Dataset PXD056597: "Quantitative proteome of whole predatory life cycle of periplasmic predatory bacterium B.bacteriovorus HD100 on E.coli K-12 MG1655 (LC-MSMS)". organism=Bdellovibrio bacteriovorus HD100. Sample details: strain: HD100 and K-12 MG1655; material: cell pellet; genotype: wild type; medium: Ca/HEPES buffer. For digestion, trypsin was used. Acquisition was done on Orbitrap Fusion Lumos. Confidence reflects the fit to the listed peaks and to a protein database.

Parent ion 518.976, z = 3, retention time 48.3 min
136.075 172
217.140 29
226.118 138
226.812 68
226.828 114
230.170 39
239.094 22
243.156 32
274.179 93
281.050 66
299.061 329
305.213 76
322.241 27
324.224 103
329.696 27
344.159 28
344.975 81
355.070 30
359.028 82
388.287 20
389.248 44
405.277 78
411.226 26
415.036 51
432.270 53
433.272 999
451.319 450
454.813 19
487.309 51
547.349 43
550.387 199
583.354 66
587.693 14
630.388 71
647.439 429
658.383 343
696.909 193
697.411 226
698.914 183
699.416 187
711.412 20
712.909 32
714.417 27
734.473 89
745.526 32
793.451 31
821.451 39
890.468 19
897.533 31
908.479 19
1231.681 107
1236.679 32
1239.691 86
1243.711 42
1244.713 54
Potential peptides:
* [TMTpro]-QPQYSPVK[TMTpro] (99%)
Calculated monoisotopic mass: 1553.9063 Da
Matched intensity: 55%
Backbone bonds with an ion: 6 of 7
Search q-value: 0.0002
Organism: Bdellovibrio bacteriovorus
Residues whose order the peaks leave open: P2-Q3
Peak assignments: 451.319 is y1, 550.387 is y2, 647.439 is y3, 324.224 is y3^2, 734.473 is y4, 897.533 is y5, 433.272 is b1, 658.383 is b3, 821.451 is b4, 908.479 is b5, 890.468 is b5-18, 405.277 is a1, 630.388 is a3, 793.451 is a4, 226.118 is internal PQ, 136.075 is Y immonium, 305.213 is intact tag